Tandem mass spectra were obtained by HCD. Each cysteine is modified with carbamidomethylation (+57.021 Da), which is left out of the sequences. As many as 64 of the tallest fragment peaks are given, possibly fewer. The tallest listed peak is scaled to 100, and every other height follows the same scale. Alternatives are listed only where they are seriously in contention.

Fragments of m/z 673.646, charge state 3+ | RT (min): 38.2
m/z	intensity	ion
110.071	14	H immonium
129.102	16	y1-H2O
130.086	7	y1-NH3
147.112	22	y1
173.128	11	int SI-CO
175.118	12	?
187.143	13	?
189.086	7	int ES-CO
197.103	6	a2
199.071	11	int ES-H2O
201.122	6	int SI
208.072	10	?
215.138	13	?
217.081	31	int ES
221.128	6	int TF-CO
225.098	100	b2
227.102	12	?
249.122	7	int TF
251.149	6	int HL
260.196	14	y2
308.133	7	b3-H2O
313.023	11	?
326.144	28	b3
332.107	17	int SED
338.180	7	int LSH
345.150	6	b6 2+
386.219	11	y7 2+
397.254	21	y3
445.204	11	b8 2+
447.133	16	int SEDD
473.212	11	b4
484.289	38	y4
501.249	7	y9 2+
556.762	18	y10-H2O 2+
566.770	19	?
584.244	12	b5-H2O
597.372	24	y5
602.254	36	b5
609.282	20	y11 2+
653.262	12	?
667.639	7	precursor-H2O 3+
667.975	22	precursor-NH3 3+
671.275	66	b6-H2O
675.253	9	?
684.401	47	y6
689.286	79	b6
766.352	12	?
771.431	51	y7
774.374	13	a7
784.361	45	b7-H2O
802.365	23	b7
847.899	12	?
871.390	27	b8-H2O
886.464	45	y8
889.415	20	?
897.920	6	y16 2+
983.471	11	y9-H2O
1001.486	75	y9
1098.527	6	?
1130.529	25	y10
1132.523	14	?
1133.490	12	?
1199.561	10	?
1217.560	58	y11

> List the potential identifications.
SHTFESISEDDSSLSHLK
Conf.: 99%
Not ruled out: nothing close